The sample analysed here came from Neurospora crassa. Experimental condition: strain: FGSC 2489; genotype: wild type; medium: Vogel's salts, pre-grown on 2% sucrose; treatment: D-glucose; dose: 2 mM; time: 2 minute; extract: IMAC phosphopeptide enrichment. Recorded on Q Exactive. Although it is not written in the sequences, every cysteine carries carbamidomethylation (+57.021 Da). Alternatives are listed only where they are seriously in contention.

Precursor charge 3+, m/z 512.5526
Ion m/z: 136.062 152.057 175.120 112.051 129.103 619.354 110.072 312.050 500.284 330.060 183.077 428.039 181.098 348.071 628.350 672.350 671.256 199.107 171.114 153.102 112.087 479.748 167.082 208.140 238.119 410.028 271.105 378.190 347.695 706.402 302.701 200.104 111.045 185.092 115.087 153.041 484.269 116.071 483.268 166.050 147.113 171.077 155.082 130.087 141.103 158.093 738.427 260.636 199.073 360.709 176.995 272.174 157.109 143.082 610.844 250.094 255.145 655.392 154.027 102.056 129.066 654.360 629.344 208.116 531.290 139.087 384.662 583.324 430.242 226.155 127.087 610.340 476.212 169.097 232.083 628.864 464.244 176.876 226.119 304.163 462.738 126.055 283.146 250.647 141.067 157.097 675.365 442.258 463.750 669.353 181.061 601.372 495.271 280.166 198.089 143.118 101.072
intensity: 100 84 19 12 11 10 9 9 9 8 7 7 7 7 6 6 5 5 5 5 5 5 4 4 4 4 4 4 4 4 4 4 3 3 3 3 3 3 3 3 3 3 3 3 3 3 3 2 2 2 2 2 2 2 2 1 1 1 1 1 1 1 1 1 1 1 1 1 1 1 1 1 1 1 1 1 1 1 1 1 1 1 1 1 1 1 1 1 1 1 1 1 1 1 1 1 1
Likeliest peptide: none found
Observed mass: 1534.636 Da